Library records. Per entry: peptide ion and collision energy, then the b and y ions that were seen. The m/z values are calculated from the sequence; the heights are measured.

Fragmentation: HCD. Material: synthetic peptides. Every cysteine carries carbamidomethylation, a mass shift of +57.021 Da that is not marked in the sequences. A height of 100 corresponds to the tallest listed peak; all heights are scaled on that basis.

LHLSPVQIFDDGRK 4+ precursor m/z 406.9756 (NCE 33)
147.11	19	y1
180.62	8	y3++
226.14	3	b4++
238.13	9	y4++
251.15	56	b2
274.66	11	b5++
295.65	13	y5++
360.24	47	y3
364.23	32	b3
369.18	32	y6++
425.72	8	y7++
451.27	100	b4
475.26	74	y4
489.75	2	y8++
548.32	20	b5
590.29	71	y5
647.39	12	b6
737.36	56	y6
775.45	3	b7
850.44	4	y7

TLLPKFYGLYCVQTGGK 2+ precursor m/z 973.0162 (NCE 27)
147.11	3	y1
215.14	27	b2
261.16	9	y3
328.22	8	b3
362.20	9	y4
589.33	5	y6
700.44	9	b6
749.36	9	y7
760.88	3	y13++
809.41	100	y14++
863.50	5	b7
865.95	19	y15++
912.42	10	y8
1025.51	5	y9
1082.53	17	y10
1245.59	22	y11
1392.66	24	y12
1455.77	3	b12
1520.76	3	y13
1617.81	23	y14

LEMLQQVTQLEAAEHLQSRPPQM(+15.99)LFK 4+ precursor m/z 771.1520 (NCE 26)
147.11	5	y1
243.13	100	b2
294.18	4	y2
374.17	51	b3
487.26	13	b4
499.94	1	y12+++
560.30	3	y9++
566.63	4	y14+++
590.31	4	y15+++
615.32	8	b5
624.33	4	y10++
633.32	4	y16+++
671.02	8	y17+++
680.87	4	y11++
713.71	7	y18+++
736.05	3	b19+++
743.38	12	b6
747.39	37	y19+++
749.40	14	y12++
780.41	26	y20+++
813.92	12	y13++
823.10	25	y21+++
842.44	8	b7
843.44	3	b22+++
849.44	16	y14++
865.78	17	y22+++
876.46	8	y7
884.96	28	y15++
903.48	14	y23+++
943.49	3	b8
947.16	12	y24+++
949.48	41	y16++
990.17	3	y25+++
1006.03	29	y17++
1025.52	1	b18++
1070.05	12	y18++
1071.55	7	b9
1120.58	37	y19++
1170.11	18	y20++
1184.63	3	b10
1234.14	11	y21++
1247.66	1	y10
1298.17	1	y22++

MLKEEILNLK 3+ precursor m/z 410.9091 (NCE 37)
147.11	94	y1
244.17	2	y4++
245.13	10	b2
260.20	89	y2
373.23	6	b3
374.24	100	y3
487.32	95	y4
493.80	13	y8++
502.27	19	b4
550.34	2	y9++
600.41	22	y5
631.31	18	b5
729.45	18	y6
744.40	4	b6
858.49	33	y7
986.59	4	y8

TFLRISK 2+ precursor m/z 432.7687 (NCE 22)
147.11	12	y1
234.14	9	y2
249.12	28	b2
382.24	16	y6++
503.33	12	y4
518.31	6	b4
616.41	100	y5
631.39	9	b5
718.42	28	b6
763.48	12	y6

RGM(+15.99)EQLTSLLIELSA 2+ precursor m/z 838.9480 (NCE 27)
177.09	10	y2
290.17	9	y3
416.70	3	b7++
419.21	7	y4
460.22	4	b8++
516.76	28	b9++
532.30	3	y5
573.30	100	b10++
618.27	3	b5
629.84	52	b11++
694.37	41	b12++
731.35	6	b6
750.91	5	b13++
794.42	12	b14++
832.40	8	b7
919.43	7	b8
1032.51	40	b9
1145.60	54	b10
1258.68	24	b11
1387.72	22	b12

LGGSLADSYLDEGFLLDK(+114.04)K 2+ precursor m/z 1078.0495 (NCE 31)
147.11	6	y1
171.11	4	b2
228.13	7	b3
315.17	36	b4
389.25	100	y2
428.25	9	b5
499.29	12	b6
504.28	63	y3
614.31	15	b7
617.36	45	y4
701.35	6	b8
730.45	34	y5
864.41	12	b9
877.51	13	y6
920.97	4	y15++
934.54	42	y7
977.49	5	b10
1021.51	14	y18++
1063.58	39	y8
1178.61	58	y9
1221.56	6	b12
1291.69	49	y10
1454.75	26	y11
1541.78	27	y12
1656.81	30	y13
1727.85	21	y14

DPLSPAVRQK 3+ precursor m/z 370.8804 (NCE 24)
147.11	2	y1
213.09	12	b2
301.19	3	y5++
326.17	4	b3
349.72	100	y6++
393.24	86	y7++
413.20	3	b4
431.27	4	y3
449.78	36	y8++
498.30	6	y9++
530.34	7	y4
601.38	11	y5
698.43	17	y6
785.46	4	y7

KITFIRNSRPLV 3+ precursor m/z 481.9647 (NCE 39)
118.09	4	y1
231.17	3	y2
242.19	2	b2
328.22	9	y3
421.25	2	y7++
477.80	3	y8++
480.78	2	b8++
484.32	1	y4
551.33	10	y9++
571.36	5	y5
601.85	100	y10++
658.40	85	y11++
685.40	9	y6

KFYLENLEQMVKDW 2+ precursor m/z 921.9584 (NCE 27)
205.10	5	y1
276.17	13	b2
320.12	12	y2
439.23	9	b3
448.22	68	y3
519.27	3	b8++
547.29	15	y4
552.32	10	b4
583.30	8	b9++
648.82	6	b10++
678.33	10	y5
681.36	11	b5
698.35	3	b11++
762.40	4	b12++
795.40	4	b6
806.39	8	y6
819.91	100	b13++
857.91	1	y13++
908.49	11	b7
935.43	8	y7
1037.53	14	b8
1048.51	4	y8
1162.56	9	y9
1165.59	16	b9
1291.60	7	y10
1296.63	17	b10
1395.70	26	b11
1404.68	4	y11

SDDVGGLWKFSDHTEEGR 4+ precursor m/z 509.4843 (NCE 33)
175.12	16	y1
203.07	66	b2
232.14	26	y2
318.09	43	b3
361.18	18	y3
364.67	16	y6++
422.18	4	y7++
464.55	5	y11+++
465.70	10	y8++
490.23	27	y4
502.24	7	y12+++
521.25	18	y13+++
539.23	32	y9++
540.26	91	y14+++
573.28	41	y15+++
591.27	58	y5
603.28	49	y10++
611.62	42	y16+++
644.29	11	b7
649.97	14	y17+++
696.32	49	y11++
728.33	26	y6
752.86	7	y12++
781.37	18	y13++
809.88	100	y14++
843.36	9	y7
859.42	3	y15++
930.39	22	y8
1077.46	38	y9
1105.53	4	b10
1205.55	9	y10